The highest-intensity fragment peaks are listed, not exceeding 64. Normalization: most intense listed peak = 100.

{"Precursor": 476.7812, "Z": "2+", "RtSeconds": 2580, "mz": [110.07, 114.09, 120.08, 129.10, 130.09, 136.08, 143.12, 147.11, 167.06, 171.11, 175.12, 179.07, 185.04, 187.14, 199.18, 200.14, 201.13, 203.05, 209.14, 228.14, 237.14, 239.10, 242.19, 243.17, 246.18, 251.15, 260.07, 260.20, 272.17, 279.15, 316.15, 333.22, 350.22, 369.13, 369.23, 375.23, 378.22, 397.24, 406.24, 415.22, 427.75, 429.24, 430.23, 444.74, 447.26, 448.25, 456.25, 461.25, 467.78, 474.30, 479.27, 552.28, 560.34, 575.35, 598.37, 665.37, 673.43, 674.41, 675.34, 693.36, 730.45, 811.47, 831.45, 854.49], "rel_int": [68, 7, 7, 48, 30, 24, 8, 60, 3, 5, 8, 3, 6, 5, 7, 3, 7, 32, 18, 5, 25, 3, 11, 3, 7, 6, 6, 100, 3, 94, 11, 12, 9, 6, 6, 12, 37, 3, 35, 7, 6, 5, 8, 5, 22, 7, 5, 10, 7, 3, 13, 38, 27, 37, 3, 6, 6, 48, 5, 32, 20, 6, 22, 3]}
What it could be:
#1 [Acetyl]-VHVTVDLK (0.99)
Modified residues: acetylation on the N-terminus
Formula: C43H73N11O13
From protein: GDP-mannose 4,6 dehydratase (GMDS, O60547)
Protein positions: 315-322
Order not fixed by the main ion series: none
Fragment assignments: 260.20 (y2), 279.15 (b2), 110.07 (immonium H), 147.11 (y1), 129.10 (y1-H2O), 674.41 (y6), 575.35 (y5), 378.22 (b3), 406.24 (y7++), 693.36 (b6), 130.09 (y1-NH3), 237.14 (int(HV)), 209.14 (int(HV-CO)), 479.27 (b4), 375.23 (y3), 242.19 (y2-H2O), 316.15 (int(TVD)), 461.25 (b4-H2O), 350.22 (a3), 201.13 (int(VT)), 114.09 (a1), 415.22 (int(VTVD)), 467.78 (precursor-H2O++), 811.47 (y7), 665.37 (a6), 251.15 (a2), 429.24 (int(TVDL)), 243.17 (y2-NH3), 397.24 (y7-H2O++), 474.30 (y4)

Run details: The sample was sourced from Homo sapiens. Enzymatic digestion was performed using trypsin. Fragmentation mode: HCD.